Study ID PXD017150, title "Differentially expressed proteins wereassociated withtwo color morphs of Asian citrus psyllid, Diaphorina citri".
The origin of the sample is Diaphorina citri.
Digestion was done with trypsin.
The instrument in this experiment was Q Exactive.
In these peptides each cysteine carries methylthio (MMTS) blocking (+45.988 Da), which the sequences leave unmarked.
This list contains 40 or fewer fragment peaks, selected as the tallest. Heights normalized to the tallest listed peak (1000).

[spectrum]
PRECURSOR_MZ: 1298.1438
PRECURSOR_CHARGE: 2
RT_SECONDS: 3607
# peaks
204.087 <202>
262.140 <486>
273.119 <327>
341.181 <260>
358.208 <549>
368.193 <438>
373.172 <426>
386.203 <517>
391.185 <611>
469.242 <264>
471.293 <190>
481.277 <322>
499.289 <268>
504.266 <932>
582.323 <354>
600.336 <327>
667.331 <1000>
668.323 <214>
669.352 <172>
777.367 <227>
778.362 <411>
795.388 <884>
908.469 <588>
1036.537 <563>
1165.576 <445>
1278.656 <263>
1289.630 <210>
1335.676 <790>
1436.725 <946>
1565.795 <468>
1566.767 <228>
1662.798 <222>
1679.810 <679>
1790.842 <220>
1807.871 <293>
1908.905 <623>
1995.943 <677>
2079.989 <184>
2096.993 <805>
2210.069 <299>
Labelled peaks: {"262.140": "y2", "391.185": "y3", "504.266": "y4", "667.331": "y5", "795.388": "y6", "908.469": "y7", "1036.537": "y8", "1165.576": "y9", "1278.656": "y10", "1335.676": "y11", "1436.725": "y12", "1679.810": "y14", "1807.871": "y15", "1908.905": "y16", "1995.943": "y17", "2096.993": "y18", "2210.069": "y19", "273.119": "b4", "386.203": "b5", "499.289": "b6", "600.336": "b7", "373.172": "y3-H2O", "778.362": "y6-NH3", "1662.798": "y14-NH3", "1790.842": "y15-NH3", "2079.989": "y18-NH3", "368.193": "b5-H2O", "481.277": "b6-H2O", "582.323": "b7-H2O", "669.352": "b8-H2O", "358.208": "a5", "471.293": "a6", "1289.630": "precursor-NH3^2"}
Likeliest peptide: GSAGILTSTQNETGLEQIQYLEDK
P(correct): 0.99
Theoretical neutral mass: 2594.2712 Da
Mass error: +0.7 ppm
Share of listed intensity explained: 90%
Cleavages seen: 18 of 23
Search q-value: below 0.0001
Order not fixed by the main ion series: G1-G4, N11-E12, D23-K24